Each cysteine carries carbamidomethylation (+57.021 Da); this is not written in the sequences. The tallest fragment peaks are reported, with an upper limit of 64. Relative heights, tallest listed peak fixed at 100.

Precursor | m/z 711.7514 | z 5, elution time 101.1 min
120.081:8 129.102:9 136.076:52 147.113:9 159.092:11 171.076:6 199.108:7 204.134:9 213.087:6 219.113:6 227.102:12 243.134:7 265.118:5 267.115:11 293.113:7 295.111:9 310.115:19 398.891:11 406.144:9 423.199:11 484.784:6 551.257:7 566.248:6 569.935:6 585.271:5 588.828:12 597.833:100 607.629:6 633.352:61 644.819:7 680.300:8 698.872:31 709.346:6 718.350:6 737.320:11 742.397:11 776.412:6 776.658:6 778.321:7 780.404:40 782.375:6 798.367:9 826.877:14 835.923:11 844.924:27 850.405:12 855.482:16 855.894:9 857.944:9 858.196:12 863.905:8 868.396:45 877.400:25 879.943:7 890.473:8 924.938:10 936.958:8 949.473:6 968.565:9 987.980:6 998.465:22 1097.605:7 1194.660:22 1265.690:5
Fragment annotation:
| m/z | ion |
|---|---|
| 147.113 | y1 |
| 204.134 | y2 |
| 742.397 | y7 |
| 855.482 | y8 |
| 968.565 | y9 |
| 484.784 | y9^2+ |
| 1097.605 | y10 |
| 1194.660 | y11 |
| 597.833 | y11^2+ |
| 398.891 | y11^3+ |
| 1265.690 | y12 |
| 633.352 | y12^2+ |
| 698.872 | y13^2+ |
| 780.404 | y14^2+ |
| 844.924 | y15^2+ |
| 310.115 | b2 |
| 423.199 | b3 |
| 551.257 | b4 |
| 680.300 | b5 |
| 737.320 | b6 |
| 850.405 | b7 |
| 949.473 | b8 |
| 644.819 | b11^2+ |
| 718.350 | b12^2+ |
| 798.367 | b13^2+ |
| 826.877 | b14^2+ |
| 877.400 | b15^2+ |
| 585.271 | b15^3+ |
| 998.465 | b17^2+ |
| 129.102 | y1-H2O |
| 588.828 | y11-H2O^2+ |
| 835.923 | y15-H2O^2+ |
| 709.346 | b12-H2O^2+ |
| 868.396 | b15-H2O^2+ |
| 924.938 | b16-H2O^2+ |
| 199.108 | internal PE-CO |
| 227.102 | internal PE |
| 243.134 | internal IE |
| 265.118 | internal EY-CO |
| 267.115 | internal YM-CO |
| 293.113 | internal EY |
| 295.111 | internal YM |
| 120.081 | imm(F) |
| 136.076 | imm(Y) |
Rank 1: [Carbamyl]-EHIQEGIVTHTFCGTIEYMAPEILTRSGHGK [more likely than not]
Neutral mass: 3553.721 Da

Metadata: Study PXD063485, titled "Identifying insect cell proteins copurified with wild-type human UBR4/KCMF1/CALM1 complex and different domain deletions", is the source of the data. Sampled organism(s): Trichoplusia ni. The sample: strain: High Five cells; material: purified recombinant human UBR4/KCMF1/CALM1 complex with copurified insect proteins; extract: HisTrap affinity and size-exclusion purification. The proteins were cleaved with trypsin. Spectra were recorded on Orbitrap Exploris 480 using HCD fragmentation.